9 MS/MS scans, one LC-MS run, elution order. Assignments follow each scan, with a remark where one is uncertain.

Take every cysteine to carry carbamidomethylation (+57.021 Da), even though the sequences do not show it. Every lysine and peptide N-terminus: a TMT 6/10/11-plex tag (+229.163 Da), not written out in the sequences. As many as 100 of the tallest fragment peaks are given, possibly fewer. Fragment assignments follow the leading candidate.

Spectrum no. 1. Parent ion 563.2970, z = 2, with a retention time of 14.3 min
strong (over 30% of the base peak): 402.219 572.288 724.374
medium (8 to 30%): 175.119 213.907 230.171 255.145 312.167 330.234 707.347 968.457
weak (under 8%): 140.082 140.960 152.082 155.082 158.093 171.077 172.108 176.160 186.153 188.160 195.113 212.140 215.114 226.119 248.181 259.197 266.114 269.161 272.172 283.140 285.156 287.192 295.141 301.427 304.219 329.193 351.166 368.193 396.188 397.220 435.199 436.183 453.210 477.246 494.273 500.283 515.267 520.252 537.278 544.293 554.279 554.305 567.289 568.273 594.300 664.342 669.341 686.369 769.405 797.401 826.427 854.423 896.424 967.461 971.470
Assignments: y1 (175.119), y2 (272.172), y3 (329.193), y5 (554.305), y7 (724.374), b1 (287.192), b2 (402.219), b3 (515.267), b4 (572.288), b5 (669.341), b6 (797.401), b7 (854.423), y1-NH3 (158.093), y2-NH3 (255.145), y3-NH3 (312.167), y5-NH3 (537.278), y6-NH3 (594.300), y7-NH3 (707.347), b4-H2O (554.279), a1 (259.197), a4 (544.293), a6 (769.405), a7 (826.427), int GP (155.082), int P[Oxidation]G (171.077), int PQ (226.119), int GPQ (283.140), int P[Oxidation]GPQ (396.188), int P[Oxidation]GPQG (453.210), tag ion (230.171)
Candidate sequences:
  GDP[Oxidation]GPQGPR (probable, 90%)

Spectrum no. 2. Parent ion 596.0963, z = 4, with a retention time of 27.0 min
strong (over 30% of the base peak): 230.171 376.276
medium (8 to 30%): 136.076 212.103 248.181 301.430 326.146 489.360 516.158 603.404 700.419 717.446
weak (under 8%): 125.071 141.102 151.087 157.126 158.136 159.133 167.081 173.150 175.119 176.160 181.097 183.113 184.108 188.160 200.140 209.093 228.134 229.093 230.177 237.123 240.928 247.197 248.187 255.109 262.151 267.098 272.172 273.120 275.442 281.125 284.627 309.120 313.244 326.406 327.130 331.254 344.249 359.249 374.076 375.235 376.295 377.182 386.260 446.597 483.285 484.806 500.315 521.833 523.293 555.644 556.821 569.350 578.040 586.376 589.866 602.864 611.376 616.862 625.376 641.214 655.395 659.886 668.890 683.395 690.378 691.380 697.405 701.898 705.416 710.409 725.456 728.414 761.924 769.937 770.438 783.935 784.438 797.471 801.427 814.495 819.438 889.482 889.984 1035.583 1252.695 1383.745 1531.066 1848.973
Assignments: y1 (376.276), y2 (489.360), y3 (603.404), y4 (717.446), y5 (814.495), b2 (500.315), b6^2+ (625.376), b7^2+ (668.890), b9^2+ (783.935), b11^2+ (889.482), y1-NH3 (359.249), y3-NH3 (586.376), y4-NH3 (700.419), y5-NH3 (797.471), b2-NH3 (483.285), b4-NH3^2+ (484.806), b6-NH3^2+ (616.862), b7-H2O^2+ (659.886), b8-H2O^2+ (710.409), int PN-CO (184.108), int NL-CO (200.140), int PN (212.103), int NL (228.134), int NN (229.093), int PNN (326.146), immonium Y (136.076), tag ion (230.171), b9^2+ 13C (784.438), b11^2+ 13C (889.984)
Candidate sequences:
  RNKQTYSTEPNNLK as its M+1 isotope (confident, 99%)

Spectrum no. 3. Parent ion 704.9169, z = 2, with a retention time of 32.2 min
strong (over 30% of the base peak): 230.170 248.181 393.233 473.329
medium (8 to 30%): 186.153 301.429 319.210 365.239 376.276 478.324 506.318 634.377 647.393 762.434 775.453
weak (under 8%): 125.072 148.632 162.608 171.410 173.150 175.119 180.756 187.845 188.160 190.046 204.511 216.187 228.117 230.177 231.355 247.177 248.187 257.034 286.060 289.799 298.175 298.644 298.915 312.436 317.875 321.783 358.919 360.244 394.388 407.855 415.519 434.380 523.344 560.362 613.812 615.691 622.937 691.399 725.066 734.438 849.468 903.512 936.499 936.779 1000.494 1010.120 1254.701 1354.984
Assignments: y1 (376.276), y2 (473.329), y3 (560.362), y4 (647.393), y6 (775.453), y7 (903.512), b1 (393.233), b2 (506.318), b3 (634.377), b4 (691.399), b5 (762.434), b6 (849.468), b7 (936.499), a1 (365.239), a2 (478.324), a5 (734.438), tag ion (230.170)
Candidate sequences:
  YIQGASSPK (confident, 99%)

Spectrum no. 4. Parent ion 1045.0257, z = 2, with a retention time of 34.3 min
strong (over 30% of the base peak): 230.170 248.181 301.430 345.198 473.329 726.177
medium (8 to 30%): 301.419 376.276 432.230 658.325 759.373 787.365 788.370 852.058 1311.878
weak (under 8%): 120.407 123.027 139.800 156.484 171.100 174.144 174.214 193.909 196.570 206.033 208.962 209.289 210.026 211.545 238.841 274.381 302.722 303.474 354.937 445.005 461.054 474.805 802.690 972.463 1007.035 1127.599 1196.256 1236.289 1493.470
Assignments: y1 (376.276), y2 (473.329), b1 (345.198), b2 (432.230), b4 (658.325), b5 (787.365), a5 (759.373), tag ion (230.170), b5 13C (788.370)
Candidate sequences:
  DSPEEPSAENQAMPK as its M+1 isotope (probable, 85%)
  anything else (unlikely, 15%)

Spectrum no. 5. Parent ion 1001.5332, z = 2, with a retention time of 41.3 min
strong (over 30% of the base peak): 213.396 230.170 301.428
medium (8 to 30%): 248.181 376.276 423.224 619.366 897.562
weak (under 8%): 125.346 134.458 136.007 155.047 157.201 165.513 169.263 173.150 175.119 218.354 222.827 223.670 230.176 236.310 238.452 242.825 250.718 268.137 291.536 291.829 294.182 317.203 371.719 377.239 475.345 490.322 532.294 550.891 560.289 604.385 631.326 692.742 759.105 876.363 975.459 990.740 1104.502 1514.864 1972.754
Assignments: y1 (376.276), y2 (475.345), y3 (604.385), y6 (897.562), b1 (317.203), b3 (560.289), b4 (631.326), b7 (975.459), b8 (1104.502), a3 (532.294), tag ion (230.170)
Candidate sequences:
  SNEANTEEPPVEVK as its M+1 isotope (confident, 99%)

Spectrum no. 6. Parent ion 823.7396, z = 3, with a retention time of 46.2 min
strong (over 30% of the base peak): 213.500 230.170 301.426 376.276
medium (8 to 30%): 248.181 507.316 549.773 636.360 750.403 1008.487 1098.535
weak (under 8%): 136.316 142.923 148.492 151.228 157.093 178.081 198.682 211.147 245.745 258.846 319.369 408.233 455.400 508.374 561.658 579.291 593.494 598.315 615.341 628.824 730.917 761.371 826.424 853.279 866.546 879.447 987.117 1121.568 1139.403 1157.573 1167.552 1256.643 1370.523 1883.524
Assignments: y1 (376.276), y2 (507.316), y3 (636.360), y4 (750.403), y5 (879.447), y6 (1008.487), y7 (1121.568), b3 (615.341), b3-NH3 (598.315), b5-NH3 (826.424), b8-CH4SO (1098.535), tag ion (230.170)
Candidate sequences:
  NRDVEM[Oxidation]GN[Deamidated]SVIEENEMK (likely, 80%)
  NRDVEM[Oxidation]GNSVIEENEMK as its M+1 isotope (unlikely, 5%)
Either deamidation, or the instrument picked a heavier isotope.

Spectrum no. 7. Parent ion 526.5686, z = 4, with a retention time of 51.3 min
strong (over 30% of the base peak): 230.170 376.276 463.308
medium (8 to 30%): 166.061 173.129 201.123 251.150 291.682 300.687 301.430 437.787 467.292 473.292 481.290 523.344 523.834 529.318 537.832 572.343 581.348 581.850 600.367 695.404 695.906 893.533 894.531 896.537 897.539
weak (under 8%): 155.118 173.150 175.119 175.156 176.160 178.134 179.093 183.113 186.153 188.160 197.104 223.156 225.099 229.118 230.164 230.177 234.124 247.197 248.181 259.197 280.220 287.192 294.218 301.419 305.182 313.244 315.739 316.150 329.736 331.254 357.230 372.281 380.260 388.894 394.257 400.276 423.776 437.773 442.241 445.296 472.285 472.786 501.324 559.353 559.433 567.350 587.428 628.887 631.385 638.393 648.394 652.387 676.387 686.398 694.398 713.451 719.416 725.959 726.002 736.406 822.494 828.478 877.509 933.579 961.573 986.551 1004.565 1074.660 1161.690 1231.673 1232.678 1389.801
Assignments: y1 (376.276), y2 (463.308), y3 (600.367), y3^2+ (300.687), y4 (713.451), y4^2+ (357.230), y5 (828.478), b1 (587.428), b1^2+ (294.218), b2^2+ (329.736), b3^2+ (394.257), b4^2+ (437.773), b5 (961.573), b5^2+ (481.290), b6 (1074.660), b6^2+ (537.832), b7 (1161.690), b7^2+ (581.348), b9 (1389.801), b9^2+ (695.404), y2-H2O (445.296), y3-H2O^2+ (291.682), b5-H2O^2+ (472.285), b6-NH3^2+ (529.318), b7-H2O^2+ (572.343), b8-H2O^2+ (628.887), b9-H2O^2+ (686.398), a1 (559.433), a5 (933.579), int SL-CO (173.129), int SL-H2O (183.113), int HS-CO (197.104), int SL (201.123), int IH-CO (223.156), int HS (225.099), int LD (229.118), int IH (251.150), int SLD (316.150), tag ion (230.170), b5-H2O^2+ 13C (472.786), b7^2+ 13C (581.850), b9^2+ 13C (695.906)
Candidate sequences:
  KAESSLSLDIHSK as its M+1 isotope (confident, 99%)

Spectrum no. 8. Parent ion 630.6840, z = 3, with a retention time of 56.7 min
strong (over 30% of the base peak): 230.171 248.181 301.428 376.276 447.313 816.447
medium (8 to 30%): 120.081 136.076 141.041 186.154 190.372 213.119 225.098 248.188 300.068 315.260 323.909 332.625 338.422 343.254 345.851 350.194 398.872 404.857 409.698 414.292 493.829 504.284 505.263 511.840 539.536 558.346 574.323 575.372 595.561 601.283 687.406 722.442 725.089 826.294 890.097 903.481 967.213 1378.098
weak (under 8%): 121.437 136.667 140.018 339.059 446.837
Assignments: y1 (376.276), y2 (447.313), y3 (575.372), y4 (722.442), b1 (343.254), b2 (414.292), b3 (574.323), b4 (687.406), b5 (816.447), b6 (903.481), y3-NH3 (558.346), a1 (315.260), immonium F (120.081), tag ion (230.171)
Candidate sequences:
  IACIESHQFQAK (confident, 99%)

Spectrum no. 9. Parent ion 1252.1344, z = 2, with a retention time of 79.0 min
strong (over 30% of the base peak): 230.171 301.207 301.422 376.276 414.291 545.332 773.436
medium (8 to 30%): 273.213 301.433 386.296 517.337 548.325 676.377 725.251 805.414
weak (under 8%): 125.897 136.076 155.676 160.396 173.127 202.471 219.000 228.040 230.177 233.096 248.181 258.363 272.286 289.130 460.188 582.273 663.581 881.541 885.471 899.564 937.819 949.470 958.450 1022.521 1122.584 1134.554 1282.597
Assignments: y1 (376.276), y3 (548.325), y5 (773.436), b1 (301.207), b2 (414.291), b3 (545.332), b4 (676.377), b5 (805.414), b7 (949.470), b10 (1282.597), a1 (273.213), a2 (386.296), a3 (517.337), int TM (233.096), immonium Y (136.076), tag ion (230.171)
Candidate sequences:
  ALMMESGTTMVGYQPQGDK as its M+1 isotope (confident, 99%)

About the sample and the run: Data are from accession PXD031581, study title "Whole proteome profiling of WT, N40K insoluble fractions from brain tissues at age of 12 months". Species sampled: Mus musculus. Insoluble proteome of hippocampus from 12-month-old wild-type and N40K transgenic mice (splicing-related Alzheimer's disease model) was profiled to find protein changes in insoluble fractions. Samples were TMT-multiplexed and fractionated by basic pH reverse-phase chromatography before LC-MS/MS. Sample details: run type: fraction series; material: hippocampus; time: 12 months of age; extract: RIPA-insoluble fraction (8 M urea, 2% SDS); tmt mix: wild type and N40K transgenic; fraction: 15. The proteins had been digested by trypsin. Acquisition details: instrument Q Exactive HF, fragmentation HCD.